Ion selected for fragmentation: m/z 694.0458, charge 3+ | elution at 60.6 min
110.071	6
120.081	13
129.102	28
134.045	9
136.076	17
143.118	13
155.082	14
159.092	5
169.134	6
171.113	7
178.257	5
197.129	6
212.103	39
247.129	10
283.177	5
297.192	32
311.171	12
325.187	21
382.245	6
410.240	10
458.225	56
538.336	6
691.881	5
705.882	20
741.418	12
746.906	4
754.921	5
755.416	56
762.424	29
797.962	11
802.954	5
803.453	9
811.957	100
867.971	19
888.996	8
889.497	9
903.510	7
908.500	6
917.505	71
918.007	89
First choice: VPGGVKTIEANGRMVIPGGID
How sure: 99%
Formula: C90H154N26O28S
Monoisotopic mass: 2079.1147 Da
Intensity explained: 76%
Bonds covered: 10 of 20
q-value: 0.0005
Residues the ladder does not order: V1-P2, T7-M14, P17-G18
Assigned peaks: 134.045 -> y1, 143.118 -> int GI-CO, 155.082 -> int PG, 169.134 -> a2, 171.113 -> int GI, 197.129 -> b2, 212.103 -> int PGG, 247.129 -> y2, 283.177 -> a4, 311.171 -> b4, 325.187 -> int IPGG, 382.245 -> a5, 410.240 -> b5, 458.225 -> y5, 538.336 -> b6, 705.882 -> b14²⁺, 746.906 -> b15-NH3²⁺, 755.416 -> b15²⁺, 802.954 -> b16-H2O²⁺, 803.453 -> b16-H2O²⁺ iso1, 811.957 -> b16²⁺, 888.996 -> b18²⁺, 889.497 -> b18²⁺ iso1, 908.500 -> b19-H2O²⁺, 917.505 -> b19²⁺, 918.007 -> b19²⁺ iso1

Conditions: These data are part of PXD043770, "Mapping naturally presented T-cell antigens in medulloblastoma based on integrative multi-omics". This sample is of Homo sapiens origin. Sample details: material: brain tumor tissue; clinical group: medulloblastoma; extract: HLA class II immunoprecipitation (Tü39 and L243). Digestion: none; peptides measured without protease treatment. Instrument: Orbitrap Fusion Lumos, HCD.